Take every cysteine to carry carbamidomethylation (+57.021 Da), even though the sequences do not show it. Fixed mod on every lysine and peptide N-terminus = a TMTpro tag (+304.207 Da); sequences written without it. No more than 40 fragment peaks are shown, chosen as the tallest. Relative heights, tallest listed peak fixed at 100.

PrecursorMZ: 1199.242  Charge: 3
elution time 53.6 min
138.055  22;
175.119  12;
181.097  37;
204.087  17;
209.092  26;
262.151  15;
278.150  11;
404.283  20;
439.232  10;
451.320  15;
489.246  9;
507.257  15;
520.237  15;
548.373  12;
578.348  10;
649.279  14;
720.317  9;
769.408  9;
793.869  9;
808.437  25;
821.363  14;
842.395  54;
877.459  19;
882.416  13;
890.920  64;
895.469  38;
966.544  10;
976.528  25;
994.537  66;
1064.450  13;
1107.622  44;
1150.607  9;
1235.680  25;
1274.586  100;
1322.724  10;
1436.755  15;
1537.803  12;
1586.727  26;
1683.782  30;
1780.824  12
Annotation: y1 at 175.12; y2 at 262.15; y4 at 520.24; y5 at 649.28; y6 at 720.32; y7 at 821.36; y9 at 1064.45; y11 at 1274.59; y14 at 1586.73; y14++ at 793.87; y15 at 1683.78; y15++ at 842.40; y16 at 1780.82; y16++ at 890.92; b1 at 404.28; b3 at 578.35; b5 at 808.44; b6 at 895.47; b7 at 994.54; b8 at 1107.62; b9 at 1235.68; b10 at 1322.72; b11 at 1436.76; b12 at 1537.80; y16-NH3++ at 882.42; b6-H2O at 877.46; b7-H2O at 976.53; a7 at 966.54; int(PPPSQ) at 507.26
Hits:
1. VSSTESVIQSNTPT(+79.97)PPPSQPLNETAEEESR [98%]
Mods: phosphorylation on T14
Formula: C141[13C]7H241N38[15N]2O61P
Calculated mass: 3594.6899 Da
Share of listed intensity explained: 81%
Bonds covered: 21 of 29
From protein: Echinoderm microtubule-associated protein-like 4 (EML4, Q9HC35)

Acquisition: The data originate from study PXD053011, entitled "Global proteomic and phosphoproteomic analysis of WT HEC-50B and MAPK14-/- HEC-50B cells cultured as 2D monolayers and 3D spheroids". The sample was taken from Homo sapiens. Recorded for this sample: strain: HEC-50B; material: cells; time: 12 days culture; extract: phosphopeptides (Fe-NTA enrichment); mixed conditions: wild type and MAPK14 knockout, 2D monolayer and 3D spheroid; fraction: 1. Digestion of the proteins employed trypsin. Fragmentation: HCD; instrument: Orbitrap Exploris 480.